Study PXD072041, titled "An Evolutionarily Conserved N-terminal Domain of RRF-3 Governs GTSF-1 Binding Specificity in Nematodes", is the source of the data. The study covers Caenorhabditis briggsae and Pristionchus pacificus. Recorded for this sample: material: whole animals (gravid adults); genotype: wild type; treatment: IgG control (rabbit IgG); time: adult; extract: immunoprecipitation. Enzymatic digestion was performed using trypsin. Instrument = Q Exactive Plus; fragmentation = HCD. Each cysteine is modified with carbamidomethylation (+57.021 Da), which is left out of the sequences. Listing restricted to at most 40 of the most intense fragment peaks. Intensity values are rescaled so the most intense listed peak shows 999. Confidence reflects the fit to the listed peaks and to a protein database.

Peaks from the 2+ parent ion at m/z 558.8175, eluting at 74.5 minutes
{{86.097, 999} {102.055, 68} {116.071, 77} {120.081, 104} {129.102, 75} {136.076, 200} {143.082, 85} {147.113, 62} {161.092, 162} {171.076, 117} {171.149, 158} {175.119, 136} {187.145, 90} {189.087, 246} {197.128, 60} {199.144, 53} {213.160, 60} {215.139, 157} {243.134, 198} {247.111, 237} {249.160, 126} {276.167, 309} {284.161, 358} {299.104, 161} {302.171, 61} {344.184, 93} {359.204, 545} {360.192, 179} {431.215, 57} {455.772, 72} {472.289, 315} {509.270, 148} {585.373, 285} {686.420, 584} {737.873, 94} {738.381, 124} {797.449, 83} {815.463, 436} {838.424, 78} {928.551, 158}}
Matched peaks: 175.119 is y(1) | 359.204 is y(3) | 472.289 is y(4) | 585.373 is y(5) | 686.420 is y(6) | 815.463 is y(7) | 928.551 is y(8) | 189.087 is b(2) | 302.171 is b(3) | 431.215 is b(4) | 797.449 is y(7)-H2O | 455.772 is y(8)-H2O 2+ | 171.076 is b(2)-H2O | 284.161 is b(3)-H2O | 161.092 is a(2) | 187.145 is TL-CO internal | 197.128 is TL-H2O internal | 215.139 is TL internal | 243.134 is LE internal | 344.184 is TLE internal | 86.097 is L/I immonium | 102.055 is E immonium
Proposed sequence: STLETLLPSR (confidence 99%)
PTMs: none
Elemental formula: C48H85N13O17
Calculated mass: 1115.6186 Da
Precursor mass error: +1.6 ppm
Measured neutral mass: 1115.620 Da
Order not fixed by the main ion series: S1-T2, P8-S9